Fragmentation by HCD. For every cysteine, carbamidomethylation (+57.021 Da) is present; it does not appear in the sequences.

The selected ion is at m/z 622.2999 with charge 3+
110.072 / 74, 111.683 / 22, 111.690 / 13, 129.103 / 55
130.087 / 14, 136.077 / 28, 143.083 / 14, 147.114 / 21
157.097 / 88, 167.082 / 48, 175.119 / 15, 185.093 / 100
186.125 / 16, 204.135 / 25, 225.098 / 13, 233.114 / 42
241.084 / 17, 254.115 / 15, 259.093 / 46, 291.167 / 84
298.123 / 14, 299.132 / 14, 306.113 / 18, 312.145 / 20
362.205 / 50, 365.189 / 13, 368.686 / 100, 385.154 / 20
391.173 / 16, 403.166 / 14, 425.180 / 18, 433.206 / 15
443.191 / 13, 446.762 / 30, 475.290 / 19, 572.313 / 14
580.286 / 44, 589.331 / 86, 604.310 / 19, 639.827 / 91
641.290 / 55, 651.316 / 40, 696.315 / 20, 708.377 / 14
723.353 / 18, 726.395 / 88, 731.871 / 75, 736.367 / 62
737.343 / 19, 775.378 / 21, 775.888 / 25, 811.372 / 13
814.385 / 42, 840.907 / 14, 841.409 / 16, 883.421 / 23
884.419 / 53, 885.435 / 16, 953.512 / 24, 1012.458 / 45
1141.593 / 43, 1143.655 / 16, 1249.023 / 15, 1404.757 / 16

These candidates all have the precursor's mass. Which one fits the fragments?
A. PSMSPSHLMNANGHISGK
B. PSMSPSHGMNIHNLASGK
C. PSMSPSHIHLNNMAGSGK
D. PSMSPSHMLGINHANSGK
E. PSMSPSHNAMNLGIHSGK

PSMSPSHGMNIHNLASGK (B). Looking at matched b and y ions, we get 11 for A, 17 for B, 11 for C, 11 for D and 11 for E.

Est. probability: 99%
Matched peaks: 110.072: imm. H; 129.103: y1-H2O; 130.087: y1-NH3; 147.114: y1; 157.097: a2; 167.082: b2-H2O; 185.093: b2; 186.125: y2-H2O; 204.135: y2; 225.098: int SH; 291.167: y3; 298.123: b3-H2O; 306.113: int SMS; 362.205: y4; 385.154: b4-H2O; 391.173: b8++; 403.166: b4; 475.290: y5; 572.313: y6-NH3; 589.331: y6; 639.827: y12++; 708.377: y7-H2O; 723.353: y14-NH3++; 726.395: y7; 731.871: y14++; 775.378: y15++; 840.907: y16++; 841.409: y16++ 13C; 884.419: y17++; 953.512: y9; 1141.593: y11